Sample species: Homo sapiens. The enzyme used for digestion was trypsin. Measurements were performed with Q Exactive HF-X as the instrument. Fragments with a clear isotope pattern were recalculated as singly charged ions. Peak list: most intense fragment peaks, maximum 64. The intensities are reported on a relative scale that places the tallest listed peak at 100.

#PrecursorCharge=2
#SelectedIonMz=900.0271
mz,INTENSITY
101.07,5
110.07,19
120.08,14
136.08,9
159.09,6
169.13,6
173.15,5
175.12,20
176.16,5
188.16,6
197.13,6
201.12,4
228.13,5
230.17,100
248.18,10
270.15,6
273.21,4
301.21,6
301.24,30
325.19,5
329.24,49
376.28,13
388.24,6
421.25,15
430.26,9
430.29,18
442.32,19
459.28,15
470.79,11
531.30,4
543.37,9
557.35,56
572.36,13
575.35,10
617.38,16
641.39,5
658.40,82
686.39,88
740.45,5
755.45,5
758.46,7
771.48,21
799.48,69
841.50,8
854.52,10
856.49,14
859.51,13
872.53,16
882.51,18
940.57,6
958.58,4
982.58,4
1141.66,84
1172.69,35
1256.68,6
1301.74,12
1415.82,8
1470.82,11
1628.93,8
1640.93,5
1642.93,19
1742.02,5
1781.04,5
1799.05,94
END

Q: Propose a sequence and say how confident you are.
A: (tmt)-VTLDPVQLESSLLR (0.99)

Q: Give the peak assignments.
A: Imm-Q at 101.07 | int(PV-CO) at 169.13 | y(1) at 175.12 | int(PV) at 197.13 | int(SL) at 201.12 | int(VQ) at 228.13 | intact tag at 230.17 | a(1) at 301.24 | int(PVQ) at 325.19 | b(1) at 329.24 | b(2) at 430.29 | b(3) at 543.37 | y(5) at 575.35 | b(4) at 658.40 | b(5) at 755.45 | b(6) at 854.52 | b(7) at 982.58 | y(10) at 1141.66 | y(11) at 1256.68 | y(13) at 1470.82 | parent at 1799.05

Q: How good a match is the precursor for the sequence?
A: We calculate m/z 900.0274, so the error is -0.4 ppm.

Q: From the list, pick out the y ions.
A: y1, y5, y10, y11 and y13.